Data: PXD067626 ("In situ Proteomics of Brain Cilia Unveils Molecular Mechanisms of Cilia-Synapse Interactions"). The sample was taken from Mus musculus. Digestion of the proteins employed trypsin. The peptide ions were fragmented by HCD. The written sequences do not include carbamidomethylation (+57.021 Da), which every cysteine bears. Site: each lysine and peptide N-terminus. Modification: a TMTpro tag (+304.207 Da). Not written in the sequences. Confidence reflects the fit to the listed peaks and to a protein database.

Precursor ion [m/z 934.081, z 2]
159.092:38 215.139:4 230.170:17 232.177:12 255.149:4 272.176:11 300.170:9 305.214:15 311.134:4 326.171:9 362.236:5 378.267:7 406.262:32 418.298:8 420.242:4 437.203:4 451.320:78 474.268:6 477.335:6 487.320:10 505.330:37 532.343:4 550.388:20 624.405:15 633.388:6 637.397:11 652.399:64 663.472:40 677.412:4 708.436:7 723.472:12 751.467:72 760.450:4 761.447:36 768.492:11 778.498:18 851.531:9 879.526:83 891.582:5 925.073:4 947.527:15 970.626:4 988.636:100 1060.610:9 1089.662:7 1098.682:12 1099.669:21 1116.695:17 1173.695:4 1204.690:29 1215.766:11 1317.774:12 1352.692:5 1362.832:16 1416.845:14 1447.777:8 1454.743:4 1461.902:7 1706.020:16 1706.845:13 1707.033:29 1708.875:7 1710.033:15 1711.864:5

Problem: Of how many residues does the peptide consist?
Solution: 11 amino acid residues.

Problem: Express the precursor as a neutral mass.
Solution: In daltons, 1866.147, from (m/z − 1.00728) × 2.

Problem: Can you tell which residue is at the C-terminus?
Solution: K = lysine.

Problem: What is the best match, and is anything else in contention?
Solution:
- TVFVQPLDLVK: 0.99

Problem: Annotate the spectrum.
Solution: 451.32 is y1 | 550.39 is y2 | 663.47 is y3 | 778.50 is y4 | 891.58 is y5 | 988.64 is y6 | 1116.70 is y7 | 1215.77 is y8 | 1362.83 is y9 | 1461.90 is y10 | 406.26 is b1 | 505.33 is b2 | 652.40 is b3 | 751.47 is b4 | 879.53 is b5 | 1089.66 is b7 | 1204.69 is b8 | 1317.77 is b9 | 1416.85 is b10 | 970.63 is y6-18 | 1098.68 is y7-18 | 1099.67 is y7-17 | 487.32 is b2-18 | 378.27 is a1 | 477.34 is a2 | 624.41 is a3 | 723.47 is a4 | 851.53 is a5 | 925.07 is precursor-18^2+ | 326.17 is internal PLD | 474.27 is internal VFVQ | 305.21 is tag ion

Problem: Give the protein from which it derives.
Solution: Mitochondrial 2-oxoglutarate/malate carrier protein (Slc25a11, Q9CR62), residues 36 to 46.

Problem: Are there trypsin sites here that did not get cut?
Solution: There are none.

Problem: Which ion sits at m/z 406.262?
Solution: The peak at m/z 406.262 is assigned to b1, which represents the first residue (T), charge 1+.

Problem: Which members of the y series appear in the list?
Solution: y1, y2, y3, y4, y5, y6, y7, y8, y9 and y10.